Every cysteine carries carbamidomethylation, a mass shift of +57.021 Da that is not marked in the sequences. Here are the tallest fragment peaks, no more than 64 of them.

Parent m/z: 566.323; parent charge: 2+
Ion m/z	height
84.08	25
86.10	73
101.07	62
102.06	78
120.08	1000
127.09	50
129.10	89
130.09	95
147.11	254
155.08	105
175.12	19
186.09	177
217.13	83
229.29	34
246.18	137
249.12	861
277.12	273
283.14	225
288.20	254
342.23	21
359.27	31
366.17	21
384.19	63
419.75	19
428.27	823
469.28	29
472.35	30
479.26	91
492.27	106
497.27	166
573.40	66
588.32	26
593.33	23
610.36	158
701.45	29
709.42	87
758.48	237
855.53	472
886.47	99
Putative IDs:
#1 FEPGQTLIVK, 99%
Modifications: none; Calculated monoisotopic mass: 1130.6336 Da; Bond coverage: 8 of 9; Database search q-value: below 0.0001; Order taken from the database: F1-E2
Ions assigned:
| m/z | ion |
|---|---|
| 84.08 | immonium K-NH3 |
| 86.10 | immonium L/I |
| 101.07 | immonium Q |
| 102.06 | immonium E |
| 120.08 | immonium F |
| 127.09 | int. PG-CO |
| 129.10 | y1-H2O |
| 130.09 | y1-NH3 |
| 147.11 | y1 |
| 155.08 | int. PG |
| 246.18 | y2 |
| 249.12 | a2 |
| 277.12 | b2 |
| 283.14 | int. PGQ |
| 342.23 | y6-H2O 2+ |
| 359.27 | y3 |
| 384.19 | int. PGQT |
| 419.75 | y8-NH3 2+ |
| 428.27 | y8 2+ |
| 472.35 | y4 |
| 497.27 | int. PGQTL |
| 573.40 | y5 |
| 610.36 | int. PGQTLI |
| 701.45 | y6 |
| 758.48 | y7 |
| 855.53 | y8 |
| 886.47 | b8 |

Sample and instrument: The biological material was derived from Caenorhabditis elegans. Experimental condition: material: whole animals, neuronal proteins labelled by TurboID; genotype: pan-neuronal pkc-1(A160E) gain of function; pan-neuronal TurboID; time: young adult; extract: streptavidin-enriched proteins, total peptides. For digestion, trypsin was used. Mass spectrometer Q Exactive HF, fragmentation HCD.